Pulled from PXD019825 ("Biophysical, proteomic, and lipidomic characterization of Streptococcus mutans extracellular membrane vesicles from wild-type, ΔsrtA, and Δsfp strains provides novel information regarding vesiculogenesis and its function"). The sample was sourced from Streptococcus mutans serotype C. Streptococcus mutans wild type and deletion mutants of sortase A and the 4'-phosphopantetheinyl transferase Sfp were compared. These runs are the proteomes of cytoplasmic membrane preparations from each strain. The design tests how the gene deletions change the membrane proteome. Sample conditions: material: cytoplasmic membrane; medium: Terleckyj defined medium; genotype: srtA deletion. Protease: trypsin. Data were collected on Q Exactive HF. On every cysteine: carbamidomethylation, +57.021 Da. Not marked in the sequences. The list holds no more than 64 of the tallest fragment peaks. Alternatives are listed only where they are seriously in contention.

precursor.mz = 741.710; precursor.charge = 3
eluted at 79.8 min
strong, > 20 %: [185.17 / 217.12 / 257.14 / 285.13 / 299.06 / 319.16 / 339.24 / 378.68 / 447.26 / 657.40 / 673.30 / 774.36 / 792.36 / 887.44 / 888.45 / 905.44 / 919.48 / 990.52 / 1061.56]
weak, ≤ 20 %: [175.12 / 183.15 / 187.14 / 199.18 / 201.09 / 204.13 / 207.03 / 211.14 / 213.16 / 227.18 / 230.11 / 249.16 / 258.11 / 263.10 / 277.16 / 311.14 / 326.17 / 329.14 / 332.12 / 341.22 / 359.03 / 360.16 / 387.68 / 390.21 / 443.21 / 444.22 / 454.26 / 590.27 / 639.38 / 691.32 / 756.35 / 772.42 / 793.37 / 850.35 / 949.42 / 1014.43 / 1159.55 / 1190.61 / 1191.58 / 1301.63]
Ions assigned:
204.13: y2
319.16: y3
447.26: y4
657.40: y6
772.42: y7
919.48: y8
990.52: y9
1061.56: y10
1190.61: y11
285.13: b2
443.21: b4
590.27: b5
691.32: b6
792.36: b7
905.44: b8
1301.63: y12-NH3
673.30: b6-H2O
774.36: b7-H2O
387.68: b7-H2O 2+
887.44: b8-H2O
444.22: b8-H2O 2+
257.14: a2
183.15: internal PI-CO
201.09: internal EA
211.14: internal PI
230.11: internal QE-CO
258.11: internal QE
263.10: internal FD
311.14: internal QEA-H2O
329.14: internal QEA
339.24: internal PIK
360.16: internal FDP
454.26: internal DPIK
888.45: b8-H2O isotope
Best match: HFSAFTTIQEAAFDPIKN[+0.9840]GK [98%]
Elemental formula: C102H151N25O31
Monoisotopic mass: 2222.1008 Da
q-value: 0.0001
Protein: DEAD/DEAH box helicase (IGS65_001650, A0AAX1K342)
Organism: Streptococcus mutans
Observed mass: 2222.108 Da
Order not shown by the fragments: H1-F2, S3-A4, P15-I16, G19-K20